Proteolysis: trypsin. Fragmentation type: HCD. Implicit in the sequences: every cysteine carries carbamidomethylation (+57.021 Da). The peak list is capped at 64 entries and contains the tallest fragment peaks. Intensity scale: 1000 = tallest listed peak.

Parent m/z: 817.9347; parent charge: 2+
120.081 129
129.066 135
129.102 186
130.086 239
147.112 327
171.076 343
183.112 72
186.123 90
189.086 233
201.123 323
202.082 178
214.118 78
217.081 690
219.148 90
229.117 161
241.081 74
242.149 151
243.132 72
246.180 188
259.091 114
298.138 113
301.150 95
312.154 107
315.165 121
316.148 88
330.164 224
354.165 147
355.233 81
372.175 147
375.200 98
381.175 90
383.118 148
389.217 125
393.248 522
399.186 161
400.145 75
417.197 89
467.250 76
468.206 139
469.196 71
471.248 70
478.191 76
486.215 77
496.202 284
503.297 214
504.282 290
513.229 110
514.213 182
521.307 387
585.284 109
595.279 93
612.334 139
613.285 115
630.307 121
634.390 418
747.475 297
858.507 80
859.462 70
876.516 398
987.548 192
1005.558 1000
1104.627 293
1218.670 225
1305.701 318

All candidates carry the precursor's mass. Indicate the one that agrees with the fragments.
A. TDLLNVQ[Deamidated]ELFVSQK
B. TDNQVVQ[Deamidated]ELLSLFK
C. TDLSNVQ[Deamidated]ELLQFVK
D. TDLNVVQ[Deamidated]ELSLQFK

Answer: C, TDLSNVQ[Deamidated]ELLQFVK.

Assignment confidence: 99%
Fragment matches: immonium F = 120.08; y1-H2O = 129.10; y1-NH3 = 130.09; y1 = 147.11; internal LS-H2O = 183.11; internal NV-CO = 186.12; a2 = 189.09; internal LS = 201.12; internal SN = 202.08; internal NV = 214.12; b2 = 217.08; internal DL = 229.12; internal Q[Deamidated]E-H2O = 241.08; internal LQ = 242.15; internal EL = 243.13; y2 = 246.18; internal Q[Deamidated]E = 259.09; internal DLS-H2O = 298.14; internal SNV = 301.15; b3-H2O = 312.15; internal LSN = 315.17; internal DLS = 316.15; b3 = 330.16; internal Q[Deamidated]EL-H2O = 354.17; internal LLQ = 355.23; internal Q[Deamidated]EL = 372.18; internal QFV = 375.20; internal LQF = 389.22; y3 = 393.25; b4-H2O = 399.19; b4 = 417.20; y4-H2O = 503.30; y4-NH3 = 504.28; b5-H2O = 513.23; b5-NH3 = 514.21; y4 = 521.31; b6-NH3 = 613.29; b6 = 630.31; y5 = 634.39; y6 = 747.48; y7-H2O = 858.51; y7 = 876.52; y8-H2O = 987.55; y8 = 1005.56; y9 = 1104.63; y10 = 1218.67; y11 = 1305.70